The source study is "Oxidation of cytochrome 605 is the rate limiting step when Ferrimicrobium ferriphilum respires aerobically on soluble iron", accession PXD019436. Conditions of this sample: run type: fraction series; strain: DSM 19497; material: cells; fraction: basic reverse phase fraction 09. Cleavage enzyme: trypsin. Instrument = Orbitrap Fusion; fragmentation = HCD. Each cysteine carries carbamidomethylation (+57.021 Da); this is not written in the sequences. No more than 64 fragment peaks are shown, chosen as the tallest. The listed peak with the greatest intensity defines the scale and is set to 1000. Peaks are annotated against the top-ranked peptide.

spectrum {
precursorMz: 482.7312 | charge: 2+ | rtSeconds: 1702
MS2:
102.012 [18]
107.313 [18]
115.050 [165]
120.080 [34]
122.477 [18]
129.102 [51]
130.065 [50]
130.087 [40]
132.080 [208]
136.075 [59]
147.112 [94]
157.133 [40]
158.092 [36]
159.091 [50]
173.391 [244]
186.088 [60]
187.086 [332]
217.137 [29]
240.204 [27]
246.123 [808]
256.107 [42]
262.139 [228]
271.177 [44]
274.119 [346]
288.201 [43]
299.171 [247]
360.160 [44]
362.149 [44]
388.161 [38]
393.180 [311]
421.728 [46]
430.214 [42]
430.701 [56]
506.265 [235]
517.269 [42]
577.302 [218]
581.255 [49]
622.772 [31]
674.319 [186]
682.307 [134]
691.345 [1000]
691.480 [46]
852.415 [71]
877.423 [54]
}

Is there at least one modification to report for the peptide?
No modification to report.

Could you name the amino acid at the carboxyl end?
Lysine, K.

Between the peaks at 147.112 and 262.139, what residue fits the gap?
Taking the difference yields 115.027, in agreement with aspartate (D), residue mass 115.027.

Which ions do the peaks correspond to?
y1-18 (129.102) | y1-17 (130.087) | y1 (147.112) | internal-NA-28 (158.092) | imm. W (159.091) | internal-NA (186.088) | a2 (246.123) | b2-18 (256.107) | y2 (262.139) | b2 (274.119) | internal-NAL (299.171) | internal-LMD (360.160) | b3 (388.161) | y3 (393.180) | y7-18(2+) (430.214) | y7-17(2+) (430.701) | y4 (506.265) | y5 (577.302) | y6-17 (674.319) | y6 (691.345) | y7 (877.423)

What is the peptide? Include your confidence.
SWNALMDK
Chance of being right: 0.99
Other possibilities: none in contention